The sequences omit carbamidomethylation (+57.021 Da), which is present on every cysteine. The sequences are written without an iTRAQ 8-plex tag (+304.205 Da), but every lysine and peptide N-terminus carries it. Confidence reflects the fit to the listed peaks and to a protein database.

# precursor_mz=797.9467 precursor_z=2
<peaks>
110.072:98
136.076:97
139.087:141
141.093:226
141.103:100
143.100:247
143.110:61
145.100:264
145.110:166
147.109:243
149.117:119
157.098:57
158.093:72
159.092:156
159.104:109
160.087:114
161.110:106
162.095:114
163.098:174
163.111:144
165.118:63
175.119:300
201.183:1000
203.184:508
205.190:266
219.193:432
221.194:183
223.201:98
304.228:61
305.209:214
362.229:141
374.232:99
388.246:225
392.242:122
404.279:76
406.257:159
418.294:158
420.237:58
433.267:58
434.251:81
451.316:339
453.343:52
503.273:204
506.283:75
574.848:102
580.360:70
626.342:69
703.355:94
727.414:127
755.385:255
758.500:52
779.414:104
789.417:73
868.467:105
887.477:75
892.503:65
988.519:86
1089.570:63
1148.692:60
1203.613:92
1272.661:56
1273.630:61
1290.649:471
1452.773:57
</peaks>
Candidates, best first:
1. TYGEIFEK | high
Mods: only the fixed ones; Molecular formula: C60[13C]14H115N15[15N]2O21; Precursor error: -4.7 ppm; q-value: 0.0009; From protein: NADH dehydrogenase [ubiquinone] 1 subunit C2 (NDUFC2, O95298); Location: 107-114; Protein's organism: Homo sapiens; Residues whose order the peaks leave open: Y2-G3
What each peak is:
<peaks>
110.072:98 unknown
136.076:97 immonium Y
139.087:141 unknown
141.093:226 unknown
141.103:100 unknown
143.100:247 unknown
143.110:61 unknown
145.100:264 unknown
145.110:166 unknown
147.109:243 unknown
149.117:119 unknown
157.098:57 unknown
158.093:72 unknown
159.092:156 unknown
159.104:109 unknown
160.087:114 unknown
161.110:106 unknown
162.095:114 unknown
163.098:174 unknown
163.111:144 unknown
165.118:63 unknown
175.119:300 unknown
201.183:1000 unknown
203.184:508 unknown
205.190:266 unknown
219.193:432 unknown
221.194:183 unknown
223.201:98 unknown
304.228:61 unknown
305.209:214 cleaved tag
362.229:141 unknown
374.232:99 unknown
388.246:225 unknown
392.242:122 unknown
404.279:76 unknown
406.257:159 b1
418.294:158 unknown
420.237:58 unknown
433.267:58 unknown
434.251:81 unknown
451.316:339 y1
453.343:52 unknown
503.273:204 unknown
506.283:75 unknown
574.848:102 unknown
580.360:70 y2
626.342:69 b3
703.355:94 unknown
727.414:127 unknown
755.385:255 b4
758.500:52 unknown
779.414:104 unknown
789.417:73 unknown
868.467:105 b5
887.477:75 unknown
892.503:65 unknown
988.519:86 unknown
1089.570:63 unknown
1148.692:60 unknown
1203.613:92 unknown
1272.661:56 unknown
1273.630:61 unknown
1290.649:471 unknown
1452.773:57 unknown
</peaks>

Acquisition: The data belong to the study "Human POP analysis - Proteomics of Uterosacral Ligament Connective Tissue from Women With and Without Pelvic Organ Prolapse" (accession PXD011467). The specimen is from Homo sapiens. Enzymatic digestion was performed using trypsin. The spectra were recorded on Q Exactive.